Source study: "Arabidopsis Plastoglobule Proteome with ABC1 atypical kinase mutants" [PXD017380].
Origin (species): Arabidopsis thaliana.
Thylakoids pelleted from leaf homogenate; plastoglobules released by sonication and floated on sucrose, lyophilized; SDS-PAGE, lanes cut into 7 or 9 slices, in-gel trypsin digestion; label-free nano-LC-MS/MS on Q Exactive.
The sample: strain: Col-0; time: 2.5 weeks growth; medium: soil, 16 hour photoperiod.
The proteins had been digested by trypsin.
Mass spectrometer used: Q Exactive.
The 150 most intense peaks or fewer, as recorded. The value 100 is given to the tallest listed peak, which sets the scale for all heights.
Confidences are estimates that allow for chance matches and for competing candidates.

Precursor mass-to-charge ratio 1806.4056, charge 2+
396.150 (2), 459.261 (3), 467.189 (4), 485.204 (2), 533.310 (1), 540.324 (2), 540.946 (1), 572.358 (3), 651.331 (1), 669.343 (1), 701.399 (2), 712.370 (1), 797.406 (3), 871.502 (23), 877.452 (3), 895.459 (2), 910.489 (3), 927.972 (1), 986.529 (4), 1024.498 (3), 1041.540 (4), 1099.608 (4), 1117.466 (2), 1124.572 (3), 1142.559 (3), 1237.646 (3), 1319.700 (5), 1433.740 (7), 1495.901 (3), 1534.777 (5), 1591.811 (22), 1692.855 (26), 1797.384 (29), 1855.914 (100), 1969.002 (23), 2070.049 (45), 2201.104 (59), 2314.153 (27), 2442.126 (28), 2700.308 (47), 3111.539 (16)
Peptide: QSQSAPLTVEEQIMTIYTGTNGYLDGLEIGQVR (confidence 99%)
PTMs: none
Chemical formula: C156H251N41O55S
Precursor mass error: +3.9 ppm
Share of listed intensity explained: 85%
Bond coverage: 19 of 32
Species: Arabidopsis thaliana
Observed mass: 3610.797 Da
Interpreted peaks: y4 at 459.26, b5-NH3 at 485.20, y5 at 572.36, internal PLTVEE at 669.34, y6 at 701.40, b7 at 712.37, y8 at 871.50, b9-NH3 at 895.46, y9 at 986.53, b10-NH3 at 1024.50, b10 at 1041.54, y10 at 1099.61, y12 at 1319.70, y13 at 1433.74, y14 at 1534.78, y15 at 1591.81, y16 at 1692.86, precursor-H2O++ at 1797.38, y17 at 1855.91, y18 at 1969.00, y19 at 2070.05, y20 at 2201.10, y21 at 2314.15, y24 at 2700.31